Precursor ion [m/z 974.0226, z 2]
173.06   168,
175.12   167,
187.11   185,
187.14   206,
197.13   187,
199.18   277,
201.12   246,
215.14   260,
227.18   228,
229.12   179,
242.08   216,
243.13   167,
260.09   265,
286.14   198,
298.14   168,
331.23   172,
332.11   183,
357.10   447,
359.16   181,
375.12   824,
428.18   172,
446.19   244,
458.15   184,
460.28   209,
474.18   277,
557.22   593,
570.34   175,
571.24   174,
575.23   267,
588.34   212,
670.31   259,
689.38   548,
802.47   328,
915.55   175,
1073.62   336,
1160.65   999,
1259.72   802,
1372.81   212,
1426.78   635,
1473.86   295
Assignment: DGSDVTIVSTGLLTQEALK
Match probability: 99%
Modifications: none; Calculated monoisotopic mass: 1946.0208 Da; Error: +5.1 ppm; Cleavages seen: 14 of 18; From protein: Transketolase, pyridine binding domain protein (tkt2, D5RFZ1); Location: 187-205; Observed mass: 1946.031 Da; Order not shown by the fragments: D1-G2, T10-G11, A17-K19
Peaks accounted for:
b2 173.06
int(VS) 187.11
int(TI-CO) 187.14
int(TI-H2O) 197.13
int(LL-CO) 199.18
int(VT) 201.12
int(TI) 215.14
int(LL) 227.18
b3-H2O 242.08
b3 260.09
y3 331.23
b4-H2O 357.10
int(TQE) 359.16
b4 375.12
a5 446.19
y4 460.28
b5 474.18
b6-H2O 557.22
b6 575.23
y5 588.34
b7-H2O 670.31
y6 689.38
y7 802.47
y8 915.55
y10 1073.62
y11 1160.65
y12 1259.72
y13 1372.81
y14 1473.86

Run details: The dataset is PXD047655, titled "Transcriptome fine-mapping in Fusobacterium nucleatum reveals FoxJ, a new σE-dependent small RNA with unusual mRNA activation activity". In terms of species, the sample is from Fusobacterium nucleatum subsp. nucleatum ATCC 23726. Protein cleavage by trypsin. Fragmentation: HCD; instrument: Orbitrap Fusion.